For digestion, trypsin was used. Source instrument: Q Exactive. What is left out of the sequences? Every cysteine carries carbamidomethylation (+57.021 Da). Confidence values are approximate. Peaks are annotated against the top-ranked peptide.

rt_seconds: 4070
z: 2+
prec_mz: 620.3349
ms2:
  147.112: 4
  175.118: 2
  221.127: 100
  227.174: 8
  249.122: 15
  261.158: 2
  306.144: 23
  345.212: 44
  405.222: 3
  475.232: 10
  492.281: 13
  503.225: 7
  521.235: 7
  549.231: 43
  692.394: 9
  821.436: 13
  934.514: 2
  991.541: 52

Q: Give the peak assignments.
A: 147.112 is y1; 345.212 is y3; 492.281 is y4; 692.394 is y6; 821.436 is y7; 934.514 is y8; 991.541 is y9; 249.122 is b2; 306.144 is b3; 221.127 is a2; 261.158 is int. LF

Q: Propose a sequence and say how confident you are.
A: {"TFGLESLFPTK": 0.99}

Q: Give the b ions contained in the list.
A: b2 and b3.